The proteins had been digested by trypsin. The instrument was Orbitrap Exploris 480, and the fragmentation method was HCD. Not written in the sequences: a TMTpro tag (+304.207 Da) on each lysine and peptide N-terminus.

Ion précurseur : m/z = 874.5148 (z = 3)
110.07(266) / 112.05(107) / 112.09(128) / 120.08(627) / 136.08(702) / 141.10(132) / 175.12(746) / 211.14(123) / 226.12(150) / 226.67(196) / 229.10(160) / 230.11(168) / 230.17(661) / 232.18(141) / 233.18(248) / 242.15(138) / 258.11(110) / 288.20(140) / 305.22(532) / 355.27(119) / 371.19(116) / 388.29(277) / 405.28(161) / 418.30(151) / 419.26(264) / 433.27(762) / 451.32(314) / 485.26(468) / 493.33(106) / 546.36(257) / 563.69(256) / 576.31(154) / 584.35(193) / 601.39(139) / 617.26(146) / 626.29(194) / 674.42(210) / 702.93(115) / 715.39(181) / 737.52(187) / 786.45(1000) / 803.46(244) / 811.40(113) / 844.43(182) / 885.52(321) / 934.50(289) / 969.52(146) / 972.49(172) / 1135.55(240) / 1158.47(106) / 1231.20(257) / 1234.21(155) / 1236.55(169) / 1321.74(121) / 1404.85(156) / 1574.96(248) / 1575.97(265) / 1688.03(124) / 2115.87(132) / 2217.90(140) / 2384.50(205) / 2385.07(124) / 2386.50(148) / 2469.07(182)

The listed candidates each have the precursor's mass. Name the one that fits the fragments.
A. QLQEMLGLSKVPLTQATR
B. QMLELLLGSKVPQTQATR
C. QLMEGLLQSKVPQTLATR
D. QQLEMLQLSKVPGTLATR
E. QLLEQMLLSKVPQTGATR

A
b and y ions that find a matching peak: 13 for A, 3 for B, 7 for C, 7 for D and 4 for E.

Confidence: very high, 99%
Assigned peaks: [(112.09, "imm. R-NH3"), (175.12, "y(1)"), (305.22, "whole tag"), (371.19, "LQE internal"), (405.28, "a(1)"), (433.27, "b(1)"), (546.36, "b(2)"), (576.31, "y(5)"), (674.42, "b(3)"), (702.93, "y(10)++"), (786.45, "y(7)"), (803.46, "b(4)"), (885.52, "y(8)"), (934.50, "b(5)"), (1404.85, "y(10)"), (1574.96, "y(12)"), (1575.97, "y(12) 13C"), (1688.03, "y(13)")]